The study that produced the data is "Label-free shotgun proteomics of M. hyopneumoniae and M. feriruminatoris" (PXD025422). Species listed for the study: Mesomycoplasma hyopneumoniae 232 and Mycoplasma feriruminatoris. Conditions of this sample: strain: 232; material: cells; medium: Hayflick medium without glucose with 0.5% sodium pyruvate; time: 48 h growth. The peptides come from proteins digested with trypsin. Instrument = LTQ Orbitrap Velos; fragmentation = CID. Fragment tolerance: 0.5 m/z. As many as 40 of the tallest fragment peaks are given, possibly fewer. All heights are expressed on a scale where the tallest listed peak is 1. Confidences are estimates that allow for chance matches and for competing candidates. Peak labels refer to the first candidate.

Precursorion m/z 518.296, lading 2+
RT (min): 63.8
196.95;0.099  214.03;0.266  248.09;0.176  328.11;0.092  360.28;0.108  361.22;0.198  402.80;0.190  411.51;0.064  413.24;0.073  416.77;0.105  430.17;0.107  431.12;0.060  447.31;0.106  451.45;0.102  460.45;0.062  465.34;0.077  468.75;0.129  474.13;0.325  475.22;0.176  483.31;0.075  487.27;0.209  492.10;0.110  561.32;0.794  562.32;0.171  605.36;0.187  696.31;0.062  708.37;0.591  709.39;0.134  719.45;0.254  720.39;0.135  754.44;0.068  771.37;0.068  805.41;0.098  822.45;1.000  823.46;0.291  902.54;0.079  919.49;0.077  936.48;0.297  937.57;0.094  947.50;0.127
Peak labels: 248.09 (y2 +TK), 361.22 (y3 +L), 474.13 (y4 +L), 561.32 (y5 +S), 708.37 (y6 +F), 822.45 (y7 +N), 936.48 (y8 +N), 468.75 (y8^2), 214.03 (b2 +VN), 328.11 (b3 +N), 475.22 (b4 +F), 805.41 (y7-NH3), 919.49 (y8-NH3), 196.95 (b2-NH3), 771.37 (b7-NH3), 709.39 (y6 M+1), 823.46 (y7 M+1), 937.57 (y8 M+1)
Peptide candidates: {"VNNFSLLTK": "99%"}
Modified residues: none; Molecular formula: C47H78N12O14; Share of listed intensity explained: 66%; Cleavages seen: 7 of 8; Species: Mesomycoplasma hyopneumoniae; Stretches of unproven order: T8-K9